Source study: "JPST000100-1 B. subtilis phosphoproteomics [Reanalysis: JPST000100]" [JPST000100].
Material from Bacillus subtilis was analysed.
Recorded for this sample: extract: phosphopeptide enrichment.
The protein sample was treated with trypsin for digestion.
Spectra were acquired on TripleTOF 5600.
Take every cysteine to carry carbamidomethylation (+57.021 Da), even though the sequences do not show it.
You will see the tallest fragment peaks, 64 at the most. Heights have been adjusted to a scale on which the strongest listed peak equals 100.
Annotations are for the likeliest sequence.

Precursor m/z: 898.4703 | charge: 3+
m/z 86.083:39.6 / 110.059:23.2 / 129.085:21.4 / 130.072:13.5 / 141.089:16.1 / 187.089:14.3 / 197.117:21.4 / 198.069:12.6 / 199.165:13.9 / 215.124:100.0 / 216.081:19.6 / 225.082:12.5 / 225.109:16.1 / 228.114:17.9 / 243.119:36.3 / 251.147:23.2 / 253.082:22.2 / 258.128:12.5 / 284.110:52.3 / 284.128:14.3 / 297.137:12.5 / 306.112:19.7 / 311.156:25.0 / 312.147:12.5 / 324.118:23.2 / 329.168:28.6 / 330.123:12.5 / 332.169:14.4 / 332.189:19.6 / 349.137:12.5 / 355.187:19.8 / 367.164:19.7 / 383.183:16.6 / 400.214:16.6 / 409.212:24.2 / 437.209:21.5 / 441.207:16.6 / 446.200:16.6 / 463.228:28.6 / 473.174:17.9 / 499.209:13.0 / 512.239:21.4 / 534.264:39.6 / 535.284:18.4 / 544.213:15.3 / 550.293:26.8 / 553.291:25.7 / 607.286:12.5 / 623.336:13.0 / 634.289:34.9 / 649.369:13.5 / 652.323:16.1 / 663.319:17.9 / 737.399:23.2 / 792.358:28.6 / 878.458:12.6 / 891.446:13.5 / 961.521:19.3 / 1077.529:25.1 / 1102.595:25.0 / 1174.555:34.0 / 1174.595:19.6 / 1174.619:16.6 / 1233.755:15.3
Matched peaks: 332.19 (y3), 437.21 (y8-H2O++), 446.20 (y4-NH3), 463.23 (y4), 534.26 (y5), 553.29 (b5-H2O), 663.32 (y6), 792.36 (y7), 1102.60 (b10-H2O), 1174.56 (y11)
Match: ELLNTLADHLLANTPADVEEAMGQK, probability 0.90
Modified residues: none | Formula: C115H189N31O41S | Theoretical neutral mass: 2692.3378 Da | Explained intensity: 19% | Backbone bonds with an ion: 6 of 24 | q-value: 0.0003 | From protein: Elongation factor Ts (tsf, P80700) | Protein positions: 90-114